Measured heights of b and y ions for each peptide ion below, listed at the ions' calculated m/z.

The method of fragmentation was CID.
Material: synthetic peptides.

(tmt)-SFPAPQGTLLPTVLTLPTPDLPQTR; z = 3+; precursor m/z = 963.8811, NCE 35
- (464.271,1) "b2"
- (501.278,6) "y4"
- (512.775,2) "y9^2"
- (614.362,2) "y5"
- (632.361,4) "b4"
- (676.383,1) "y12^2"
- (824.967,2) "y15^2"
- (826.442,27) "y7"
- (927.489,2) "y8"
- (1024.542,100) "y9"
- (1128.625,6) "b9"
- (1129.641,2) "y21^2"
- (1137.626,7) "y10"
- (1213.686,5) "y23^2"
- (1238.674,5) "y11"
- (1241.709,26) "b10"
- (1351.758,4) "y12"
- (1866.094,1) "b16"

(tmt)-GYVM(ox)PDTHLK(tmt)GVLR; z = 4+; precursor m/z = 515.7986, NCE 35
- (351.236,8) "y7^3"
- (384.919,47) "y8^3"
- (401.279,17) "y5^2"
- (423.261,2) "y9^3"
- (444.293,5) "y4"
- (450.255,20) "b2"
- (455.612,43) "y10^3"
- (457.821,23) "y6^2"
- (526.351,22) "y7^2"
- (539.634,7) "b10^3"
- (549.323,67) "b3"
- (573.776,5) "b8^2"
- (576.874,23) "y8^2"
- (591.664,3) "b12^3"
- (592.001,3) "y13^3"
- (629.359,3) "b13^3"
- (630.318,8) "b9^2"
- (634.388,10) "y9^2"
- (682.914,100) "y10^2"
- (696.359,17) "b4"
- (756.432,3) "y11^2"
- (908.439,8) "b6"

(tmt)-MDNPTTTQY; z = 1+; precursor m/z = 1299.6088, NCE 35
- (476.238,65) "b2"
- (590.281,61) "b3"
- (687.333,11) "b4"
- (710.336,9) "y6"
- (788.381,37) "b5"
- (824.378,5) "y7"
- (889.429,55) "b6"
- (990.476,44) "b7"
- (1118.535,100) "b8"

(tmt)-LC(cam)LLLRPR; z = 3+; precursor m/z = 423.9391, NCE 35
- (175.119,19) "y1"
- (271.182,11) "y4^2"
- (272.172,43) "y2"
- (327.724,8) "y5^2"
- (343.254,9) "b1"
- (384.266,8) "y6^2"
- (428.273,4) "y3"
- (464.281,28) "y7^2"
- (499.823,41) "b6^2"
- (503.285,84) "b2"
- (541.357,23) "y4"
- (548.349,44) "b7^2"
- (616.369,100) "b3"
- (654.441,6) "y5"
- (729.453,25) "b4"
- (842.537,4) "b5"

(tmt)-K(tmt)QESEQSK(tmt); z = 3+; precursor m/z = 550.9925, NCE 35
- (294.218,15) "b1^2"
- (358.247,19) "b2^2"
- (376.276,27) "y1"
- (404.224,15) "y5^2"
- (422.768,100) "b3^2"
- (463.308,58) "y2"
- (466.284,38) "b4^2"
- (468.745,8) "y6^2"
- (530.806,100) "b5^2"
- (532.775,62) "y7^2"
- (587.428,12) "b1"
- (591.366,54) "y3"
- (594.835,69) "b6^2"
- (638.351,35) "b7^2"
- (715.487,4) "b2"
- (720.409,23) "y4"
- (807.441,46) "y5"
- (844.529,4) "b3"
- (936.484,12) "y6"
- (1060.604,4) "b5"
- (1064.542,8) "y7"

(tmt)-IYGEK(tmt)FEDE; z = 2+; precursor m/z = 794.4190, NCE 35
- (343.254,12) "b1"
- (506.318,8) "b2"
- (525.323,13) "b5^2"
- (563.339,3) "b3"
- (598.858,12) "b6^2"
- (663.379,44) "b7^2"
- (692.382,11) "b4"
- (720.892,100) "b8^2"
- (896.456,11) "y5"
- (1025.499,2) "y6"
- (1049.640,1) "b5"
- (1082.520,12) "y7"
- (1245.584,24) "y8"

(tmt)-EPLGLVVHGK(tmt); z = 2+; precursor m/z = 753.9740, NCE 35
- (359.213,46) "b1"
- (376.276,35) "y1"
- (384.750,2) "y5^2"
- (433.297,52) "y2"
- (441.292,1) "y6^2"
- (456.266,4) "b2"
- (469.803,4) "y7^2"
- (526.345,2) "y8^2"
- (537.829,2) "b8^2"
- (566.340,5) "b9^2"
- (569.350,15) "b3"
- (570.356,59) "y3"
- (574.871,52) "y9^2"
- (626.371,14) "b4"
- (669.424,88) "y4"
- (739.455,32) "b5"
- (768.493,22) "y5"
- (838.524,44) "b6"
- (881.577,10) "y6"
- (937.592,45) "b7"
- (938.598,30) "y7"
- (1051.682,7) "y8"
- (1074.651,24) "b8"
- (1131.672,14) "b9"
- (1148.735,100) "y9"

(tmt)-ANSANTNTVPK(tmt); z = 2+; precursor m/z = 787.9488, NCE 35
- (301.207,3) "b1"
- (376.276,8) "y1"
- (415.250,2) "b2"
- (473.328,100) "y2"
- (502.282,5) "b3"
- (572.397,6) "y3"
- (573.319,8) "b4"
- (673.445,4) "y4"
- (687.362,10) "b5"
- (888.535,4) "y6"
- (902.453,8) "b7"
- (1002.578,5) "y7"
- (1003.501,17) "b8"
- (1073.615,3) "y8"
- (1102.569,63) "b9"
- (1160.647,2) "y9"
- (1199.622,1) "b10"
- (1274.690,4) "y10"

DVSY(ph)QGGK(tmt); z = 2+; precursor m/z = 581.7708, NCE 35
- (215.103,3) "b2"
- (302.135,3) "b3"
- (376.276,13) "y1"
- (431.207,4) "y5^2"
- (433.297,16) "y2"
- (474.723,100) "y6^2"
- (490.319,46) "y3"
- (524.257,7) "y7^2"
- (545.164,14) "b4"
- (618.377,41) "y4"
- (673.223,17) "b5"
- (730.244,5) "b6"
- (787.266,3) "b7"
- (861.407,7) "y5"
- (948.439,7) "y6"